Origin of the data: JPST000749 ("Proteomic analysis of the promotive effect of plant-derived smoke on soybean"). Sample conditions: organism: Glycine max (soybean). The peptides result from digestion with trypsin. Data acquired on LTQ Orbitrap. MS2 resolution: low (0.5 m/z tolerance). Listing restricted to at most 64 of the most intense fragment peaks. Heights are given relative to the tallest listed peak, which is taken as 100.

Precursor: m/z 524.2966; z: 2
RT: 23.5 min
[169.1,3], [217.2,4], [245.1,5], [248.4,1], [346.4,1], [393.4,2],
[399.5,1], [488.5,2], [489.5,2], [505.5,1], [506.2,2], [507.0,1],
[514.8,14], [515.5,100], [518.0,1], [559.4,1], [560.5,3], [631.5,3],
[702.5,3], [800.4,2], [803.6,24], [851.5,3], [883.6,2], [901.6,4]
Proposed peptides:
1. IMTAAAQLTK (high, 99%)
Monoisotopic mass: 1046.5794 Da; Precursor error: -0.7 ppm; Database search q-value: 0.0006; Precursor neutral mass: 1046.579 Da; Residues whose order the peaks leave open: I1-M2, Q7-L8
Ions assigned: [(515.5, "parent-H2O++"), (803.6, "y8"), (245.1, "b2"), (901.6, "b9"), (217.2, "a2"), (631.5, "y6"), (560.5, "y5"), (702.5, "y7"), (800.4, "b8"), (559.4, "b6")]